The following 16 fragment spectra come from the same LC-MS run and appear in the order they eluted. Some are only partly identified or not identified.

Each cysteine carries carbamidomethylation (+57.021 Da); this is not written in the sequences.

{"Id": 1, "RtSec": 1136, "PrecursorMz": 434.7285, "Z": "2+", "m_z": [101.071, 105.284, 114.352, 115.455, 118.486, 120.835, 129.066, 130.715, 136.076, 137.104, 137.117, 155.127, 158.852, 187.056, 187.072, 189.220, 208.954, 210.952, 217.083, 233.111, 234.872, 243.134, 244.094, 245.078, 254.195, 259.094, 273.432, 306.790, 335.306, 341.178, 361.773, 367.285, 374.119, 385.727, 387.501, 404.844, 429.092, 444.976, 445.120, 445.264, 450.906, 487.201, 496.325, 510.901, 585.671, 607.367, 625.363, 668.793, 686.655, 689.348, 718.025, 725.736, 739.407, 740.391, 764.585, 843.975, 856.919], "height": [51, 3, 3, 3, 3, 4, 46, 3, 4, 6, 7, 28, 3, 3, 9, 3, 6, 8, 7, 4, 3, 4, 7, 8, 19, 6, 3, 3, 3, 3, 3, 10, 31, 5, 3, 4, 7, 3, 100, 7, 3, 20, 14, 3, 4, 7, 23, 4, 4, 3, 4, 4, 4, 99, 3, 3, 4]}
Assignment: GADEELVK(+8) (prob. 0.99)
Matched intensity: 60%
Matched peaks: a2 (101.071), b2 (129.066), y1-H2O (137.117), y1 (155.127), internal-AD (187.072), internal-DE-CO (217.083), internal-EL (243.134), b3 (244.094), internal-DE (245.078), y2 (254.195), internal-EE (259.094), y3 (367.285), internal-DEE (374.119), internal-DEEL (487.201), y4 (496.325), y5 (625.363), y6 (740.391)

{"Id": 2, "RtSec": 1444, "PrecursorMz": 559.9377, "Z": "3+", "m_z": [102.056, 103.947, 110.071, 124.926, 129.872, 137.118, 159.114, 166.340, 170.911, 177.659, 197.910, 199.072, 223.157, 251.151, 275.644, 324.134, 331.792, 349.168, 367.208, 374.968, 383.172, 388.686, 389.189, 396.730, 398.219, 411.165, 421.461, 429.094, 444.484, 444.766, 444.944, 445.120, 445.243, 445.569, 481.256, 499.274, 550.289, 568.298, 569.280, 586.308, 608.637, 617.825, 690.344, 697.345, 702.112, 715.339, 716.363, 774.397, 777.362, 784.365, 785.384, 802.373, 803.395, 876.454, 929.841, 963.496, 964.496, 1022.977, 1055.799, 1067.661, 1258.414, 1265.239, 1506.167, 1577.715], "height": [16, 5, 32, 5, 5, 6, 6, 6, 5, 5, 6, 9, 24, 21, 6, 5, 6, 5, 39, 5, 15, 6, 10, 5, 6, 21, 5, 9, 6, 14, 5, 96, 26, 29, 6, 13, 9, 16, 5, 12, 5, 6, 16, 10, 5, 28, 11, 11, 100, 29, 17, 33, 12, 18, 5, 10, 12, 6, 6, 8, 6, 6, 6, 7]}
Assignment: HLFTSESVSEGHPDK(+8) (prob. 0.99)
Matched intensity: 41%
Matched peaks: imm. E (102.056), imm. H (110.071), y1-H2O (137.118), a2 (223.157), b2 (251.151), b6-H2O++ (349.168), y3 (367.208), y7++ (389.189), b3 (398.219), internal-SEGH (411.165), b4-H2O (481.256), b6 (715.339), y7 (777.362), b7-H2O (784.365), b7 (802.373)

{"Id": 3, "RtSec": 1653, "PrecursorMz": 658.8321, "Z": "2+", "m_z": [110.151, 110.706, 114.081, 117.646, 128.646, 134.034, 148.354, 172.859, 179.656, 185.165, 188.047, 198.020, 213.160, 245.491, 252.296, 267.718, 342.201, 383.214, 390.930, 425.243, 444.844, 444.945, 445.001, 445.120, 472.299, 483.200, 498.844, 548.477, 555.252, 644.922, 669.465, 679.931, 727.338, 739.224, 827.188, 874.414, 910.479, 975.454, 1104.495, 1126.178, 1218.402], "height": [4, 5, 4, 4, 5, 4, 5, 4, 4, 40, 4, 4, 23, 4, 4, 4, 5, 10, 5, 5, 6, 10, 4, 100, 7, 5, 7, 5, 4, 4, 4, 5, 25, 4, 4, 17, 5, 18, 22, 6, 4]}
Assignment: VIETFGASEGGNK(+8) (prob. 0.90)
Matched intensity: 40%
Matched peaks: a2 (185.165), b2 (213.160), b3 (342.201), y4 (383.214), b4-H2O (425.243), y8 (727.338), y9 (874.414), y10 (975.454), y11 (1104.495)

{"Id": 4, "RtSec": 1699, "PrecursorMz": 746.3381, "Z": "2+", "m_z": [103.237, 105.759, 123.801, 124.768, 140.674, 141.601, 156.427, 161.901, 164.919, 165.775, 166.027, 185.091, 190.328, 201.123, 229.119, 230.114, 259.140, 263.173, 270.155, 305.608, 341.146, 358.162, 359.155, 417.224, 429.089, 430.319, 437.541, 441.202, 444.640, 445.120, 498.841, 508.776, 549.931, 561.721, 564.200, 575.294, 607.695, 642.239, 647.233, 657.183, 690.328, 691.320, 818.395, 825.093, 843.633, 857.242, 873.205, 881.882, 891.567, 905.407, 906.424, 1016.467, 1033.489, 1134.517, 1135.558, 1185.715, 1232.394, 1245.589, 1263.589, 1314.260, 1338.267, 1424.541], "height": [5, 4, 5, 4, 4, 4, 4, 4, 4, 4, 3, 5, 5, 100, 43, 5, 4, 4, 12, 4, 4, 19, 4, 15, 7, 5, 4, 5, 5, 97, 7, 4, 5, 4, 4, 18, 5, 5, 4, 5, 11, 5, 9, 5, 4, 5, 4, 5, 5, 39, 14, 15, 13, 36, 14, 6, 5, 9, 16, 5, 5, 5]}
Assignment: DLETQSQDGTFDK(+8) (prob. 0.99)
Matched intensity: 45%
Matched peaks: a2 (201.123), b2 (229.119), internal-TQ (230.114), y2 (270.155), internal-ETQ-H2O (341.146), b3 (358.162), internal-ETQ (359.155), y3 (417.224), b4-H2O (441.202), y5 (575.294), y6 (690.328), y8 (905.407), y10 (1134.517)

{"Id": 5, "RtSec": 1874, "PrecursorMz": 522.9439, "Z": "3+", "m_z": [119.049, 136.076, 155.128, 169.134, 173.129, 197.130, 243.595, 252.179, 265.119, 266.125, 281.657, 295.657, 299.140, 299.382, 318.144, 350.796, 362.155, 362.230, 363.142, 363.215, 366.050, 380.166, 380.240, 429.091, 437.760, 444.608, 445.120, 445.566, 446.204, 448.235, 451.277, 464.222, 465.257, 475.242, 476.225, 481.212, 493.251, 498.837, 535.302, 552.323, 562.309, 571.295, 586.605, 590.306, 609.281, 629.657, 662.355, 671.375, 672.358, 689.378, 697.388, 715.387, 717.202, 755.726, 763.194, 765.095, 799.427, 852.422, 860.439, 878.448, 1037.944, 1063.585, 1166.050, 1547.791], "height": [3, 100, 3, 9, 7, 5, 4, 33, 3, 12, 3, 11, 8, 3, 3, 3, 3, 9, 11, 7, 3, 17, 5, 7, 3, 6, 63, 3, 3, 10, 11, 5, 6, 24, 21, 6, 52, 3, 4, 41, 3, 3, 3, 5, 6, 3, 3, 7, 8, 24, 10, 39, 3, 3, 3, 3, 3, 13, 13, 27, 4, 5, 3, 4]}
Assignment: QHNIPVYYTAQPK(+8) (prob. 0.99)
Matched intensity: 68%
Matched peaks: imm. Y (136.076), y1 (155.128), internal-PV-CO (169.134), internal-PV (197.130), y2 (252.179), internal-YT (265.119), b2 (266.125), b5++ (295.657), b3-H2O (362.155), y3-H2O (362.230), b3-NH3 (363.142), y3-NH3 (363.215), b3 (380.166), y3 (380.240), y4 (451.277), a4 (465.257), b4-H2O (475.242), b4-NH3 (476.225), b4 (493.251), y5-NH3 (535.302), y5 (552.323), a5 (562.309), b5 (590.306), b6 (689.378), y6 (715.387), y7-H2O (860.439), y7 (878.448)

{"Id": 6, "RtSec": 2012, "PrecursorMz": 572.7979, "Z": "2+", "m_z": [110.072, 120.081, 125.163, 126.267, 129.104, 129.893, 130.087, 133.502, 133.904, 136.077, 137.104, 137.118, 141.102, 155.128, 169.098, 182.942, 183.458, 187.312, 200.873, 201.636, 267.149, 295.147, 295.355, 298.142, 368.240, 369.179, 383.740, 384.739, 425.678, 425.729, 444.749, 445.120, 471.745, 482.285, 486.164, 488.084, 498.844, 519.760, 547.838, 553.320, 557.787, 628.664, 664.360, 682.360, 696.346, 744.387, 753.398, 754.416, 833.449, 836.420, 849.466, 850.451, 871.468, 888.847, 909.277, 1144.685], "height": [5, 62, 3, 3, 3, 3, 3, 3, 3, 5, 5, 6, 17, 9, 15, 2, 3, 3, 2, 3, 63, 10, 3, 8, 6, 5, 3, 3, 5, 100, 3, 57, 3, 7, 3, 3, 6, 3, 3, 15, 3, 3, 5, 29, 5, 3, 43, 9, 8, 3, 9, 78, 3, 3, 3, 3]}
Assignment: FFPAEANGGVK(+8) (prob. 0.99)
Matched intensity: 71%
Matched peaks: imm. F (120.081), y1-H2O (137.118), internal-PA-CO (141.102), y1 (155.128), internal-PA (169.098), a2 (267.149), b2 (295.147), internal-PAE (298.142), y4 (368.240), internal-PAEA (369.179), y9++ (425.729), y5 (482.285), y6 (553.320), y7-H2O (664.360), y7 (682.360), y8 (753.398), y9 (850.451)

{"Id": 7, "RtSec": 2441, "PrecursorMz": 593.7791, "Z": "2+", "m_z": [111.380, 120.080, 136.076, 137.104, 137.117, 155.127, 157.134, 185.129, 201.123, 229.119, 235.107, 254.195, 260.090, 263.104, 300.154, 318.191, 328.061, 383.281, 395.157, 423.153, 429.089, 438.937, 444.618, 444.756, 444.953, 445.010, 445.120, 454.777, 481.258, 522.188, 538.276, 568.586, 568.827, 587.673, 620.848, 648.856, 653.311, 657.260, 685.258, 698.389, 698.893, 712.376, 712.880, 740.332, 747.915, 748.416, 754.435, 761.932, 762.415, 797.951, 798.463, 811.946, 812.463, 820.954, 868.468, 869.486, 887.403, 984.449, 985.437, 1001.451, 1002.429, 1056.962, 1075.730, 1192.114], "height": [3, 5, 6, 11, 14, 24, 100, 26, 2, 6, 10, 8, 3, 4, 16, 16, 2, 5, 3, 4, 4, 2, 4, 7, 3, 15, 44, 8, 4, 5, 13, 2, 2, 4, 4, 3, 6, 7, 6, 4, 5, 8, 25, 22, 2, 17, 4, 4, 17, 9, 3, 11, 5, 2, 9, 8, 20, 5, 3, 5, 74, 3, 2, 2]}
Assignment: AIDFSDGYYK(+8) (prob. 0.99)
Matched intensity: 54%
Matched peaks: imm. F (120.080), imm. Y (136.076), y1-H2O (137.117), y1 (155.127), a2 (157.134), b2 (185.129), internal-ID-CO (201.123), internal-ID (229.119), internal-FS (235.107), internal-SDG (260.090), internal-DF (263.104), b3 (300.154), y2 (318.191), internal-SDGY (423.153), y3 (481.258), y4 (538.276), y6 (740.332), y7 (887.403), y8 (1002.429)

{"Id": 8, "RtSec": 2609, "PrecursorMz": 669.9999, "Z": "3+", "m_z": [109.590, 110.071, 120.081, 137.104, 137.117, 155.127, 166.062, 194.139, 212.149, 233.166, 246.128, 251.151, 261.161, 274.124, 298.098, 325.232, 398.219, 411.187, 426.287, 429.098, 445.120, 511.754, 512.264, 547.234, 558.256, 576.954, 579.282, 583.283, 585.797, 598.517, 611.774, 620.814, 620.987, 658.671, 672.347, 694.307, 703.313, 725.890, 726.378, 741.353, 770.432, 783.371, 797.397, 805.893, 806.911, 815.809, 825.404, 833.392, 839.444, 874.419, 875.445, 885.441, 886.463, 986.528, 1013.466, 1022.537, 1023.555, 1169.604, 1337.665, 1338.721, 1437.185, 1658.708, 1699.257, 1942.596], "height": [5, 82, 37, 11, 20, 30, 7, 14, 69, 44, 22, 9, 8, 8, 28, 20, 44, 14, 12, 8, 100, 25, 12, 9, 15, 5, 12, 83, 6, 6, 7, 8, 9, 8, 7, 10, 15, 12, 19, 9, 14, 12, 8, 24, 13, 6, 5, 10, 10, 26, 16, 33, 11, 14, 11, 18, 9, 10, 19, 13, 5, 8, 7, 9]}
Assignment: FLHCLPAFHDDQTTLGK(+8) (prob. 0.99)
Matched intensity: 58%
Matched peaks: imm. H (110.071), imm. F (120.081), y1-H2O (137.117), y1 (155.127), y2-H2O (194.139), y2 (212.149), a2 (233.166), internal-CL-CO (246.128), internal-LH (251.151), b2 (261.161), internal-CL (274.124), internal-HC (298.098), y3 (325.232), b3 (398.219), y4 (426.287), y9++ (511.754), b4 (558.256), y15+++ (583.283), y11++ (620.814), y14++ (805.893), b14-H2O++ (833.392), y15++ (874.419), y8 (885.441), y12 (1337.665)

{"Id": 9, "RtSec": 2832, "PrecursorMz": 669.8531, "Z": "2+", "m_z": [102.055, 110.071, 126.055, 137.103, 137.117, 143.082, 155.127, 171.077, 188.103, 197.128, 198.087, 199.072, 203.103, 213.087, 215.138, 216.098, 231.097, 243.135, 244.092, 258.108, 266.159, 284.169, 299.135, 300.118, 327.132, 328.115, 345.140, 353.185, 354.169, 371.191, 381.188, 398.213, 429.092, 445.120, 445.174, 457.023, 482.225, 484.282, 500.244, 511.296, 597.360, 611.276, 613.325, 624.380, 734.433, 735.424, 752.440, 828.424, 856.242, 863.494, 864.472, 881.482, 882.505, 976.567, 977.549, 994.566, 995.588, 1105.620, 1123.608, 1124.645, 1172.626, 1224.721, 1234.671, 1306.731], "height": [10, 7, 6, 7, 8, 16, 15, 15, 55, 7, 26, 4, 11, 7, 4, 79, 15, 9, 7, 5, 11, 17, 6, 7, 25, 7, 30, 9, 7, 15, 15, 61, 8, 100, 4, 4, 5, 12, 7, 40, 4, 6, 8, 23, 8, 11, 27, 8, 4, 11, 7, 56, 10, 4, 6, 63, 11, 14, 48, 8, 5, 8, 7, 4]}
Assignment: NTELEQLINEK(+8) (prob. 0.99)
Matched intensity: 67%
Matched peaks: imm. E (102.055), y1-H2O (137.117), y1 (155.127), a2 (188.103), b2-H2O (198.087), b2-NH3 (199.072), internal-TE-CO (203.103), internal-TE-H2O (213.087), internal-EL-CO (215.138), b2 (216.098), internal-TE (231.097), internal-EL (243.135), internal-NE (244.092), internal-EQ (258.108), y2-H2O (266.159), y2 (284.169), b3-H2O (327.132), b3-NH3 (328.115), b3 (345.140), internal-LEQ-H2O (353.185), internal-LEQ (371.191), y3-NH3 (381.188), y3 (398.213), y4 (511.296), y5 (624.380), y6-H2O (734.433), y6 (752.440), y7 (881.482), y8 (994.566), y9 (1123.608)

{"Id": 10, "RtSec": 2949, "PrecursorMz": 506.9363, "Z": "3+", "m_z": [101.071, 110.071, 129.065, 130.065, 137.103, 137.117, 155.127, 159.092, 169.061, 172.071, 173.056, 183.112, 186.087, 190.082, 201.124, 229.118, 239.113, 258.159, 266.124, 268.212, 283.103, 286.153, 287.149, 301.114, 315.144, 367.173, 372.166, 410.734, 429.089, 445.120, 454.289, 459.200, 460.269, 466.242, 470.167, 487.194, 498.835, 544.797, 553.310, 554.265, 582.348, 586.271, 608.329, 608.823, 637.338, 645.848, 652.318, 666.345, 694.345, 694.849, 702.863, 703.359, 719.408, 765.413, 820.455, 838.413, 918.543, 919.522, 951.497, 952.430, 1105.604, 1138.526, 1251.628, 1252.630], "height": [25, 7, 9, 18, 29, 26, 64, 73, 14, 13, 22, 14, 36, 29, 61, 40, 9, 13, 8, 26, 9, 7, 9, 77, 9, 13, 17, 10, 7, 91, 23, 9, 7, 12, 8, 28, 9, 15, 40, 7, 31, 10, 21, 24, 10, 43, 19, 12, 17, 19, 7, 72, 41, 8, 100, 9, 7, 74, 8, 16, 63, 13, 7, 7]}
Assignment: IDGQWVTHQWLK(+8) (prob. 0.99)
Matched intensity: 76%
Matched peaks: imm. Q (101.071), imm. H (110.071), y1-H2O (137.117), y1 (155.127), imm. W (159.092), internal-DG (173.056), internal-GQ (186.087), a2 (201.124), b2 (229.118), internal-TH (239.113), internal-WV-CO (258.159), internal-HQ (266.124), y2 (268.212), internal-WV (286.153), internal-QW-CO (287.149), internal-DGQ (301.114), internal-QW (315.144), internal-THQ (367.173), internal-GQW (372.166), y6++ (410.734), y3 (454.289), y7++ (460.269), internal-VTHQ (466.242), internal-DGQW (487.194), y8-NH3++ (544.797), y8++ (553.310), y4 (582.348), y9-H2O++ (608.329), y9-NH3++ (608.823), y10-NH3++ (637.338), y10++ (645.848), y11-H2O++ (694.345), y11-NH3++ (694.849), y11++ (703.359), y5 (719.408), y6 (820.455), y7 (919.522), y8 (1105.604)

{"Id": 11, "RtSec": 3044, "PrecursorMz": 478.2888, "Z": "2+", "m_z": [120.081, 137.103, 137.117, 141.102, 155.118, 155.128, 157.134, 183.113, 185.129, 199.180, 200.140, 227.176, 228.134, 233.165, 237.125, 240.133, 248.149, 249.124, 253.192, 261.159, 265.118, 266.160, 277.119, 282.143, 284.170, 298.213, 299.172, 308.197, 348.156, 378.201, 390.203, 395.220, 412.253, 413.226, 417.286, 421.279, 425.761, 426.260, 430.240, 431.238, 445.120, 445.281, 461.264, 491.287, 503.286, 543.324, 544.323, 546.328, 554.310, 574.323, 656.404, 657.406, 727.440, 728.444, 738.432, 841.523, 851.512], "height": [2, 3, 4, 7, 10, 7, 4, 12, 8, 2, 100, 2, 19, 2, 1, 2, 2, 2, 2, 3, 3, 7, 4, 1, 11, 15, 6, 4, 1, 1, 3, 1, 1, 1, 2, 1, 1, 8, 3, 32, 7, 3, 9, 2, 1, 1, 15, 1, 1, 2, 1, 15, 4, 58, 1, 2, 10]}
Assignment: NIALIFEK(+8) (prob. 0.99)
Matched intensity: 76%
Matched peaks: imm. F (120.081), y1-H2O (137.117), y1 (155.128), internal-IA-CO (157.134), internal-IA (185.129), internal-LI-CO (199.180), a2 (200.140), internal-LI (227.176), b2 (228.134), internal-IF-CO (233.165), internal-FE-CO (249.124), internal-IF (261.159), y2-H2O (266.160), internal-FE (277.119), b3-NH3 (282.143), y2 (284.170), internal-IAL (298.213), b3 (299.172), internal-IFE (390.203), b4 (412.253), y3-H2O (413.226), y3 (431.238), internal-ALIF (445.281), internal-LIFE (503.286), y4 (544.323), y5 (657.406), y6 (728.444), y7 (841.523)

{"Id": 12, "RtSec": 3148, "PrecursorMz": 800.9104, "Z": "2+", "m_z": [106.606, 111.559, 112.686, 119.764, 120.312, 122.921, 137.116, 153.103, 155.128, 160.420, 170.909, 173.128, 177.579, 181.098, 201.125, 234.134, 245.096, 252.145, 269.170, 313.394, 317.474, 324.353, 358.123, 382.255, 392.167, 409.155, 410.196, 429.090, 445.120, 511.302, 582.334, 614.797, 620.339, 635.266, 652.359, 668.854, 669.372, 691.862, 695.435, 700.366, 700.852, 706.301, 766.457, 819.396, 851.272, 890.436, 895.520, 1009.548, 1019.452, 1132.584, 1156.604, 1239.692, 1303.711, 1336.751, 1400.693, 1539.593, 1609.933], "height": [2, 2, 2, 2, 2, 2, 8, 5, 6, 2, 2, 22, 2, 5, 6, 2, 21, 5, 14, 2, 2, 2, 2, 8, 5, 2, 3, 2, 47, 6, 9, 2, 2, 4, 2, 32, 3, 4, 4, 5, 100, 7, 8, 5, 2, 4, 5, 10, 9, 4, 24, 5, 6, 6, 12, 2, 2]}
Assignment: TVPM(ox)FNEALAELNK(+8) (prob. 0.99)
Matched intensity: 63%
Matched peaks: y1-H2O (137.116), y1 (155.128), a2 (173.128), b2 (201.125), internal-PM(ox) (245.096), y2-NH3 (252.145), y2 (269.170), y3 (382.255), internal-PM(ox)F (392.167), internal-M(ox)FN (409.155), y4 (511.302), y5 (582.334), y12-CH4SO++ (668.854), y12++ (700.852), y7 (766.457), y9 (1009.548), y10 (1156.604), y12 (1400.693)

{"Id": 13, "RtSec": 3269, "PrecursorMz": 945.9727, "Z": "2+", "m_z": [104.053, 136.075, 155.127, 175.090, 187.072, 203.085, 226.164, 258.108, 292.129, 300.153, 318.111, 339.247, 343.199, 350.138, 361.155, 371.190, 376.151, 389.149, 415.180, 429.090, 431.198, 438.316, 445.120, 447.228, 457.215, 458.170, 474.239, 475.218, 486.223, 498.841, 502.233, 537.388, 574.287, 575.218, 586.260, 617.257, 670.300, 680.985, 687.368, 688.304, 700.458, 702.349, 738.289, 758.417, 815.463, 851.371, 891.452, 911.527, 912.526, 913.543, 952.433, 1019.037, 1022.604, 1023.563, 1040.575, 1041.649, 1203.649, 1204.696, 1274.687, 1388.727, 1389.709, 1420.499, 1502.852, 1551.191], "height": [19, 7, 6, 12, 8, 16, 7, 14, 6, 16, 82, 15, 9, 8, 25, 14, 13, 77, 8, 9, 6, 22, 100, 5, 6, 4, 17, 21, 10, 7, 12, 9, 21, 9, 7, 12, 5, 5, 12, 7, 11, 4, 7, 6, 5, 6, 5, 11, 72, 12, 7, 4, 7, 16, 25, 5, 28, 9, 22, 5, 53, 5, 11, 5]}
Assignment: MADAIDAYQPDYVVLAK(+8) (prob. 0.99)
Matched intensity: 68%
Matched peaks: imm. M (104.053), imm. Y (136.075), y1 (155.127), a2 (175.090), internal-AD (187.072), b2 (203.085), y2 (226.164), internal-ADA (258.108), internal-YQ (292.129), internal-DAI (300.153), b3 (318.111), y3 (339.247), a4 (361.155), internal-ADAI (371.190), internal-PDY (376.151), b4 (389.149), internal-DAID (415.180), y4 (438.316), a5 (474.239), internal-PDYV (475.218), b5 (502.233), y5 (537.388), internal-PDYVV (574.287), b6 (617.257), internal-PDYVVL (687.368), y8 (912.526), y9-NH3 (1023.563), y9 (1040.575), y10 (1203.649), y11 (1274.687), y12 (1389.709)

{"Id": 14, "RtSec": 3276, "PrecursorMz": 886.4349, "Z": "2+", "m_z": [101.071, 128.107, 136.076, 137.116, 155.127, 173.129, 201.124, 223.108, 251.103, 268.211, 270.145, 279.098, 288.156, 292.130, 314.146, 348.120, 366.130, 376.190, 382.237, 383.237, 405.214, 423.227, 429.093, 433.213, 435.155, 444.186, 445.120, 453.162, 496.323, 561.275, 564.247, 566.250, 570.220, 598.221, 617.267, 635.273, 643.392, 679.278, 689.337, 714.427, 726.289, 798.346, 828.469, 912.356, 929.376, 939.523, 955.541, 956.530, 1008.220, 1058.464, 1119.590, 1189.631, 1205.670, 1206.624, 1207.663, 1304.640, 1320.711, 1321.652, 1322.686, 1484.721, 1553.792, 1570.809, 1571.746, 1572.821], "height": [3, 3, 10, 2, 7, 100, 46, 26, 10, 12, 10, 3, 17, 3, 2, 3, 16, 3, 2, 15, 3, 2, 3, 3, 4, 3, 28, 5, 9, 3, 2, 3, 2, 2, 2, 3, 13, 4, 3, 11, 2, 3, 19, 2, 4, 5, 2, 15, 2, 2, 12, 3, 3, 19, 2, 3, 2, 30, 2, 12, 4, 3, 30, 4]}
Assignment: TVSYDSYQNAFIDLK(+8) (prob. 0.99)
Matched intensity: 80%
Matched peaks: imm. Q (101.071), imm. Y (136.076), y1-H2O (137.116), y1 (155.127), a2 (173.129), b2 (201.124), internal-SY-CO (223.108), internal-SY (251.103), y2 (268.211), b3-H2O (270.145), internal-YD (279.098), b3 (288.156), internal-YQ (292.130), internal-QNA (314.146), internal-SYD-H2O (348.120), internal-SYD (366.130), y3 (383.237), b4-H2O (433.213), internal-SYDS (453.162), y4 (496.323), b5 (566.250), b6-H2O (635.273), y5 (643.392), y6 (714.427), y7 (828.469), y8 (956.530), y9 (1119.590), y10 (1206.624), y11 (1321.652), y12 (1484.721), y13 (1571.746)

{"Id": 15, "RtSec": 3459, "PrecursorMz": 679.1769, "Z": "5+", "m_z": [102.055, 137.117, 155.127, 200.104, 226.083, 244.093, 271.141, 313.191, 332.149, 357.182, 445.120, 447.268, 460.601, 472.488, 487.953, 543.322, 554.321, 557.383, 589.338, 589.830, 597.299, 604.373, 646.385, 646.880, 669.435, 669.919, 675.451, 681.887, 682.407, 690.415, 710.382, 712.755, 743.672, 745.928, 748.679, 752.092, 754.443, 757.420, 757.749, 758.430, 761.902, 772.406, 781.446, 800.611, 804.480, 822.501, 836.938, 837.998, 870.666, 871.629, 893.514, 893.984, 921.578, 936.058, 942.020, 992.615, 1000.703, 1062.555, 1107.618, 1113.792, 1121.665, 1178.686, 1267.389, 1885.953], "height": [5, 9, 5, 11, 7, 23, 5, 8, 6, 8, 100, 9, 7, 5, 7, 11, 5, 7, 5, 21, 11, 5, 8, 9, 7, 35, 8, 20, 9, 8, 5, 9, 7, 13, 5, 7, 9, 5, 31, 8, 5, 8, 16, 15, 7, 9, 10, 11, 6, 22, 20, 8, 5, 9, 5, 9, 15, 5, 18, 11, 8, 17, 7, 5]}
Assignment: GK(+8)TDLISVAVEPTDSPVIAQALAGEEIK(+8)PGPHK(+8) (prob. 0.90)
Matched intensity: 28%
Matched peaks: imm. E (102.055), y1-H2O (137.117), y1 (155.127), internal-AQA (271.141), internal-IAQ (313.191), b9++ (447.268), y5 (543.322), y10++ (554.321), y11++ (589.830), y13++ (681.887), y14++ (745.928), y22+++ (757.749), y15++ (781.446), b8-H2O (804.480), b9 (893.514), y10 (1107.618)

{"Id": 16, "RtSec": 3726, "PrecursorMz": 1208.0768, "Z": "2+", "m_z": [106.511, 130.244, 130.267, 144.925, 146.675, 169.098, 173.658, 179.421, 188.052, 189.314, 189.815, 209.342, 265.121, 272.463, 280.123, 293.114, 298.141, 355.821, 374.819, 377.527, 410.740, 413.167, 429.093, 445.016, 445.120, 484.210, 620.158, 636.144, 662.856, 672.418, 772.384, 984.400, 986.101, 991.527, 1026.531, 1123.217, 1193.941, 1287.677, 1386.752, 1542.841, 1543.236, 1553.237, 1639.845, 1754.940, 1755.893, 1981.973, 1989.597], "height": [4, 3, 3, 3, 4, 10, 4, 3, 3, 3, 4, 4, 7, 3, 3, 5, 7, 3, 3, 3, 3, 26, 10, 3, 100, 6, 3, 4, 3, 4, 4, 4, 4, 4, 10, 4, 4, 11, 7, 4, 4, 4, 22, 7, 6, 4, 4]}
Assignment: EYAPAEDPGVVSVSEIYQYYK(+8) (prob. 0.50); anything else (prob. 0.50)
Matched peaks: a2 (265.121), b2 (293.114), y5 (772.384), y14 (1639.845)

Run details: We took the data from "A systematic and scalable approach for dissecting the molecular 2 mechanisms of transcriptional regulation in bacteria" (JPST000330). The biological source of the sample is Escherichia coli. The study combines massively parallel reporter assays, DNA affinity chromatography with SILAC mass spectrometry, and information-theoretic modelling to dissect bacterial promoters in Escherichia coli. Promoter DNA regions, such as those of dgoR and purT, are used as baits to identify the transcription factors that bind them, with scrambled DNA as a control. SILAC-labelled E. coli lysates were enriched for proteins binding immobilised promoter DNA versus scrambled DNA, digested and analysed by LC-MS/MS on an LTQ Orbitrap Elite. enzyme=trypsin. MS/MS on LTQ Orbitrap Elite, fragmentation by HCD.